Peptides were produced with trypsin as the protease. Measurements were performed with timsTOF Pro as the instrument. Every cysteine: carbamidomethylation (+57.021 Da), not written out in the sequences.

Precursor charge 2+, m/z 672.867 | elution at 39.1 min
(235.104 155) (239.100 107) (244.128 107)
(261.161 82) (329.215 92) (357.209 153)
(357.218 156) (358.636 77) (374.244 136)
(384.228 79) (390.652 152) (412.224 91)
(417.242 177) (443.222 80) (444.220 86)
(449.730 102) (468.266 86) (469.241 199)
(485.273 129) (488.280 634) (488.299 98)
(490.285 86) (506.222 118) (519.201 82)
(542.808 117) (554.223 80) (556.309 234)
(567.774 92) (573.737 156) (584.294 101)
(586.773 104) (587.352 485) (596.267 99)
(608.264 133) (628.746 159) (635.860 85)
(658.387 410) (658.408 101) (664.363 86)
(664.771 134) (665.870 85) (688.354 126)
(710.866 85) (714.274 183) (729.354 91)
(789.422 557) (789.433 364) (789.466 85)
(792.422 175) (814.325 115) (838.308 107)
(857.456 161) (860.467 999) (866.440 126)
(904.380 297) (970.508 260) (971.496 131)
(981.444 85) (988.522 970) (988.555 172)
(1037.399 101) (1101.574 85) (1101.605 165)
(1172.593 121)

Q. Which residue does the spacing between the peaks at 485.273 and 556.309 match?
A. A residue mass of 71.037, that of alanine (A), matches the observed gap of 71.036.

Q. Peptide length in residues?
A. 13 amino acid residues.

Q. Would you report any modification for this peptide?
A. No modification to report.

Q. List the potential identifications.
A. TAAIQAMAVAIRE
Est. probability: 0.99

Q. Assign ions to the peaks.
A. 244.128: b3+ | 357.209: b4+ | 417.242: y3+ | 485.273: b5+ | 488.280: y4+ | 556.309: b6+ | 587.352: y5+ | 658.387: y6+ | 664.363: precursor-NH3++ | 789.433: y7+ | 857.456: b9+ | 860.467: y8+ | 970.508: y9-H2O+ | 971.496: y9-NH3+ | 988.522: y9+ | 1101.605: y10+

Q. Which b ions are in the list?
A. b3, b4, b5, b6 and b9.

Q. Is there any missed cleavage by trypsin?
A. Total missed: 1 (after R12).

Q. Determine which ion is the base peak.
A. It is y8+ at m/z 860.467: the last 8 residues (AMAVAIRE), charge 1+.